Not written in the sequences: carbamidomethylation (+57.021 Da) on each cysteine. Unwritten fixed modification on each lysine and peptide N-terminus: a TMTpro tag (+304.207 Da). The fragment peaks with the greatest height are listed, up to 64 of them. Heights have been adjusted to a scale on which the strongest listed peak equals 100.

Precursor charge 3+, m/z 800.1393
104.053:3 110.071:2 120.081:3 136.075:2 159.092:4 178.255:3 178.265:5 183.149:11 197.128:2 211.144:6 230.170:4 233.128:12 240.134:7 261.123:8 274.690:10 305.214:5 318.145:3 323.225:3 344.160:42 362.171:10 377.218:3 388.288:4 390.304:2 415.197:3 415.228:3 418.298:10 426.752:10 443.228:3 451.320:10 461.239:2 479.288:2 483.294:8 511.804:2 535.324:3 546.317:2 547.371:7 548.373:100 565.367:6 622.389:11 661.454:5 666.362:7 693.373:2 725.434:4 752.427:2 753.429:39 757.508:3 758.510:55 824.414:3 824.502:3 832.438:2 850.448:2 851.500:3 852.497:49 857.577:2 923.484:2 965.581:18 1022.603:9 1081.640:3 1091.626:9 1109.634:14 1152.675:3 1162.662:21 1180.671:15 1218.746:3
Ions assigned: 451.320 = y1 +K, 548.373 = y2 +P, 274.690 = y2²⁺, 661.454 = y3 +L, 758.510 = y4 +P, 857.577 = y5 +V, 1218.746 = y8 +PYT, 418.298 = b1 +L, 565.367 = b2 +F, 622.389 = b3 +G, 753.429 = b4 +M, 852.497 = b5 +V, 965.581 = b6 +L, 1022.603 = b7 +G, 1109.634 = b8 +S, 1180.671 = b9 +A, 1091.626 = b8-H2O, 1162.662 = b9-H2O, 390.304 = a1, 725.434 = a4, 824.502 = a5, 1081.640 = a8, 1152.675 = a9, 183.149 = internal PL-CO, 197.128 = internal VP, 211.144 = internal PL, 233.128 = internal PY-CO, 261.123 = internal PY, 344.160 = internal PYT-H2O, 362.171 = internal PYT, 461.239 = internal PYTV, 104.053 = imm(M), 120.081 = imm(F), 136.075 = imm(Y), 305.214 = tag ion
Candidate: LFGMVLGSAPYTVPLPK
Confidence: 0.99
PTMs: only the fixed ones; Precursor mass error: -1.3 ppm; Explained intensity: 82%; Bonds covered: 14 of 16; From protein: MICOS complex subunit Mic60 (Immt, Q8CAQ8); Protein's organism: Mus musculus; Residues the ladder does not order: P10-T12

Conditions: The sample was sourced from Mus musculus. Conditions of this sample: material: heart. Proteolysis was carried out with trypsin. Spectra were acquired by HCD fragmentation; the instrument was Orbitrap Fusion Lumos.